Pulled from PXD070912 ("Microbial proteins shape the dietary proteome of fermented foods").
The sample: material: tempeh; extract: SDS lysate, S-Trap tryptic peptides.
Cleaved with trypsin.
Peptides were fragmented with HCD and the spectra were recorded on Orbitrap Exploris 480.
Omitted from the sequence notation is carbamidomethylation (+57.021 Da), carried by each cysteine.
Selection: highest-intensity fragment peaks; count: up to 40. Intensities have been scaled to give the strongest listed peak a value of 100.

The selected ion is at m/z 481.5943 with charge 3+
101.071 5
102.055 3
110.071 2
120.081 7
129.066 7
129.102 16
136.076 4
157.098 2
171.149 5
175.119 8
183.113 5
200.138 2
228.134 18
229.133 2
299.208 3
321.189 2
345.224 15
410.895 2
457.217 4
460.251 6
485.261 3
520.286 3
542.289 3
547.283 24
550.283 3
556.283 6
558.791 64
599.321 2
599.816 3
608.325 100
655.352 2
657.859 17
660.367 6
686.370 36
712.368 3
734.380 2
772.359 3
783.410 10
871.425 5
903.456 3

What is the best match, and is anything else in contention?
AGVVGRQDISDVAR - very high, 99%

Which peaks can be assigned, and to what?
101.071 → a(2)
129.066 → b(2)
129.102 → int(GV-CO)
157.098 → int(GV)
175.119 → y(1)
200.138 → a(3)
228.134 → b(3)
345.224 → y(3)
457.217 → int(GRQD)
460.251 → y(4)
547.283 → y(5)
550.283 → y(10)-NH3^2
558.791 → y(10)^2
599.816 → y(11)-NH3^2
608.325 → y(11)^2
657.859 → y(12)^2
660.367 → y(6)
686.370 → y(13)^2
783.410 → b(8)
903.456 → y(8)

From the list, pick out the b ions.
b2, b3 and b8.

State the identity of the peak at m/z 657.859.
Ion: y(12)^2. m/z: 657.859. Corresponds to the last 12 residues (VVGRQDISDVAR), charge 2+.

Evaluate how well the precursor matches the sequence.
Theory gives m/z 481.5952; the error is then -1.8 ppm.